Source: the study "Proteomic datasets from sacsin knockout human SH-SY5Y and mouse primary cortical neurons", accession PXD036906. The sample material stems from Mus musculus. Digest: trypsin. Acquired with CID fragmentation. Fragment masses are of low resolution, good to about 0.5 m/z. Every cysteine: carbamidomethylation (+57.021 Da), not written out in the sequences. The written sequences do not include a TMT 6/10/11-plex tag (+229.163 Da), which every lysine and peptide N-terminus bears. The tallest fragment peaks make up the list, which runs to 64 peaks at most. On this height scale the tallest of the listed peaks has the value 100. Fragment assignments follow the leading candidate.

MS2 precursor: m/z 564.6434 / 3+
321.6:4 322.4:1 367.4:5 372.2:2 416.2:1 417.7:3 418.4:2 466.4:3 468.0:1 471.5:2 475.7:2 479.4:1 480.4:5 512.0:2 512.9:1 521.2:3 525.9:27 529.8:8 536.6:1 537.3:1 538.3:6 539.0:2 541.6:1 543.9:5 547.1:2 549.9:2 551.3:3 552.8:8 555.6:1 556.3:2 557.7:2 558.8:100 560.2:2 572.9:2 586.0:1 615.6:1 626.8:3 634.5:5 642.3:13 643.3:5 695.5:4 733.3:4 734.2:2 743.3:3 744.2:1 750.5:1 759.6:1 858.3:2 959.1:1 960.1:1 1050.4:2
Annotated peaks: 642.3: y5+; 321.6: y5++; 743.3: y6+; 480.4: y8++; 529.8: y9++; 521.2: b3+; 733.3: b5+; 417.7: b6++; 525.9: b8++; 695.5: b11++; 558.8: precursor-H2O+++; 643.3: y5+ M+1; 734.2: b5+ M+1; 744.2: y6+ M+1
Best match: GFSIVTDTPELQR
P(correct): 0.99
Formula: C72[13C]4H123N18[15N]O24
Precursor error: -0.5 ppm
Intensity explained: 69%
Backbone bonds with an ion: 7 of 12
Organism: Mus musculus